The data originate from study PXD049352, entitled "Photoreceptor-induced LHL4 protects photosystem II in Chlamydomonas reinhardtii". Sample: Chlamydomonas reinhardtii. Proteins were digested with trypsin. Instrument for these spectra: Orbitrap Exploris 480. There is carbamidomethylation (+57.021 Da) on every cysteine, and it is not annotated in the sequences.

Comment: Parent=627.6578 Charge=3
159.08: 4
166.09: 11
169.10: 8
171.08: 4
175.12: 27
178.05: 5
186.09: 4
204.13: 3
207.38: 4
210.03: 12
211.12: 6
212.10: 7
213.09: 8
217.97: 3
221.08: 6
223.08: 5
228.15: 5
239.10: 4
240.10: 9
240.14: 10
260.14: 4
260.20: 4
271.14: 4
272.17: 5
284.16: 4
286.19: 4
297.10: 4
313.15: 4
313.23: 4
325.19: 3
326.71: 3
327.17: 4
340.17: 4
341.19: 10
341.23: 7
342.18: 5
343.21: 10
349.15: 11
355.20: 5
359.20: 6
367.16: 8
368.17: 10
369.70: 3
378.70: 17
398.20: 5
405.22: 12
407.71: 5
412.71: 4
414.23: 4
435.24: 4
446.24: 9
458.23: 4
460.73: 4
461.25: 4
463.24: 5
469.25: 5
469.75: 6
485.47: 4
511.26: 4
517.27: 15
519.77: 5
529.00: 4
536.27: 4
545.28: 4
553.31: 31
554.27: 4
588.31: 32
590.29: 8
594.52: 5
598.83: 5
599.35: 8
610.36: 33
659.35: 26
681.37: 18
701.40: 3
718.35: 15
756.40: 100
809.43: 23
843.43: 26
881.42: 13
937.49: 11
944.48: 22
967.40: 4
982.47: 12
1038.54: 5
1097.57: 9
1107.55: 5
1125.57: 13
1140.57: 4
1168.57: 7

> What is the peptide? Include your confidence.
ARLPDQQQTSPAAASPSR [99%]

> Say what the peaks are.
* 159.08 = int. AS
* 169.10 = int. PA
* 175.12 = y1
* 211.12 = b2-NH3
* 213.09 = int. PD
* 228.15 = b2
* 240.14 = int. PAA
* 313.23 = a3
* 327.17 = int. SPAA
* 341.19 = b6^2
* 341.23 = b3
* 342.18 = y3-NH3
* 359.20 = y3
* 369.70 = y8-H2O^2
* 378.70 = y8^2
* 398.20 = int. PAAAS
* 405.22 = b7^2
* 446.24 = y4
* 460.73 = b8-NH3^2
* 469.25 = b8^2
* 469.75 = b8^2 13C
* 511.26 = b9-NH3^2
* 517.27 = y5
* 519.77 = b9^2
* 553.31 = b5
* 588.31 = y6
* 659.35 = y7
* 681.37 = b6
* 756.40 = y8
* 809.43 = b7
* 843.43 = y9
* 937.49 = b8
* 944.48 = y10
* 1038.54 = b9
* 1097.57 = a10
* 1107.55 = b10-H2O
* 1125.57 = b10

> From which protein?
SET domain-containing protein (CHLRE_01g017350v5, A0A2K3E5U1), residues 360 to 377.